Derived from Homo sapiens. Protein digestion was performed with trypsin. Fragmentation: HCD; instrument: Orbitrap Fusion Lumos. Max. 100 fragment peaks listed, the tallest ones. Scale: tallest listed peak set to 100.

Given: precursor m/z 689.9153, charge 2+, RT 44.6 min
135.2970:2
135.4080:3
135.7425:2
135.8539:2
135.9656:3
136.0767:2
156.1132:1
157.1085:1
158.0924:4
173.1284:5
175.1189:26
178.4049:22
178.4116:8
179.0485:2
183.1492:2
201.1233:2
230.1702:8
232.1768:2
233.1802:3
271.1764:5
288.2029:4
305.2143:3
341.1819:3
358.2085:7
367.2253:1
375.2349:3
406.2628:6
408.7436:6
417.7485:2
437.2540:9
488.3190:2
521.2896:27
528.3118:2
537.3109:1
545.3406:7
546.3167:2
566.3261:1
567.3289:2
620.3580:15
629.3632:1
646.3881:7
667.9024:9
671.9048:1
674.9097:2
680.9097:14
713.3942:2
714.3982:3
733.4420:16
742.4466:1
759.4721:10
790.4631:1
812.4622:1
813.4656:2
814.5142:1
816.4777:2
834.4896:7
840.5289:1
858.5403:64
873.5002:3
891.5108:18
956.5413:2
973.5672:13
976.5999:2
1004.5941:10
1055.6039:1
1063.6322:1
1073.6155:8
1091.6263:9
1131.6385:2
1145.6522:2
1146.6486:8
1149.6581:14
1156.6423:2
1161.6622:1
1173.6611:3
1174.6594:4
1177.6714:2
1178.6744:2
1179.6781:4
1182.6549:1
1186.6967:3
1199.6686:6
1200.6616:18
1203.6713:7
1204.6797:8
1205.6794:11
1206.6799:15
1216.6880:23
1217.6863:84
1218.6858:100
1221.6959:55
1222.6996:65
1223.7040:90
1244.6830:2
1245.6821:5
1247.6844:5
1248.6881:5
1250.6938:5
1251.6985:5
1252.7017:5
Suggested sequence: [+304.2071]-TDVLTGLSIR, firm, 99%
Mods: a TMTpro tag on the N-terminus | Chemical formula: C54[13C]7H108N14[15N]2O19 | Monoisotopic mass: 1377.8152 Da | Precursor mass error: +0.6 ppm | Share of listed intensity explained: 31% | Bond coverage: 9 of 9 | Protein match: Sterile alpha motif domain-containing protein 1 (SAMD1, Q6SPF0) | Protein positions: 499-508 | Order not shown by the fragments: none
Annotated peaks: [(175.1189, "y1"), (288.2029, "y2"), (375.2349, "y3"), (488.3190, "y4"), (545.3406, "y5"), (646.3881, "y6"), (759.4721, "y7"), (858.5403, "y8"), (973.5672, "y9"), (406.2628, "b1"), (521.2896, "b2"), (620.3580, "b3"), (733.4420, "b4"), (834.4896, "b5"), (891.5108, "b6"), (1004.5941, "b7"), (1091.6263, "b8"), (157.1085, "y1-H2O"), (158.0924, "y1-NH3"), (271.1764, "y2-NH3"), (358.2085, "y3-NH3"), (528.3118, "y5-NH3"), (629.3632, "y6-NH3"), (742.4466, "y7-NH3"), (840.5289, "y8-H2O"), (956.5413, "y9-NH3"), (816.4777, "b5-H2O"), (873.5002, "b6-H2O"), (1073.6155, "b8-H2O"), (1186.6967, "b9-H2O"), (976.5999, "a7"), (1063.6322, "a8"), (680.9097, "prec-H2O++"), (305.2143, "tag ion")]